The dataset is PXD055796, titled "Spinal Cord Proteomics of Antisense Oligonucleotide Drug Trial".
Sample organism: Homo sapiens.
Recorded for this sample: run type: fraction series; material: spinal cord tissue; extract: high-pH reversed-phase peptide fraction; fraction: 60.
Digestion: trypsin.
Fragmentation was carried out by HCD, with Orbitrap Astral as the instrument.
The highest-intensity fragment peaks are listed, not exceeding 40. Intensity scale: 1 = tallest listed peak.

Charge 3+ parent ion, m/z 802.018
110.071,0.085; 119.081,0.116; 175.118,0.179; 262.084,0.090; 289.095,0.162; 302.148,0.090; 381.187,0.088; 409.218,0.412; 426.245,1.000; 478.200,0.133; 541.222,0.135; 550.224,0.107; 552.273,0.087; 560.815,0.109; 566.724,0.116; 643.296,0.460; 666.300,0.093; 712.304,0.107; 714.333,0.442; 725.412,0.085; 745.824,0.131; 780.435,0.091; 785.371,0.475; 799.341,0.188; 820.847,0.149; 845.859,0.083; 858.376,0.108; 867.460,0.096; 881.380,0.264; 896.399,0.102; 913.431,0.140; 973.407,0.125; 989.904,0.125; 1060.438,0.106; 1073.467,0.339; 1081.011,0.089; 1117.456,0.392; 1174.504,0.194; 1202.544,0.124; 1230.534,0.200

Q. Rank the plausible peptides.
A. [TMTpro]-C[Carbamidomethyl]SC[Carbamidomethyl]SSSSGLTC[Carbamidomethyl]QAAGC[Carbamidomethyl]PPGR
P(correct): 0.99
Could also be: -

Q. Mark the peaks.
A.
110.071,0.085 unassigned; 119.081,0.116 unassigned; 175.118,0.179 y1; 262.084,0.090 internal TC[Carbamidomethyl]; 289.095,0.162 internal C[Carbamidomethyl]Q; 302.148,0.090 unassigned; 381.187,0.088 unassigned; 409.218,0.412 y4-NH3; 426.245,1.000 y4; 478.200,0.133 unassigned; 541.222,0.135 unassigned; 550.224,0.107 unassigned; 552.273,0.087 b2; 560.815,0.109 unassigned; 566.724,0.116 unassigned; 643.296,0.460 y6; 666.300,0.093 unassigned; 712.304,0.107 b3; 714.333,0.442 y7; 725.412,0.085 unassigned; 745.824,0.131 unassigned; 780.435,0.091 unassigned; 785.371,0.475 y8; 799.341,0.188 b4; 820.847,0.149 unassigned; 845.859,0.083 unassigned; 858.376,0.108 unassigned; 867.460,0.096 unassigned; 881.380,0.264 unassigned; 896.399,0.102 y9-NH3; 913.431,0.140 y9; 973.407,0.125 b6; 989.904,0.125 unassigned; 1060.438,0.106 b7; 1073.467,0.339 y10; 1081.011,0.089 unassigned; 1117.456,0.392 b8; 1174.504,0.194 y11; 1202.544,0.124 a9; 1230.534,0.200 b9

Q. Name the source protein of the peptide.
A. IgGFc-binding protein (FCGBP, Q9Y6R7), residues 5198 to 5217.

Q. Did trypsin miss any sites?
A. Missed cleavages: none.

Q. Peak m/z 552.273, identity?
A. The identity of the m/z 552.273 peak is b2: the first 2 residues (CS), charge 1+.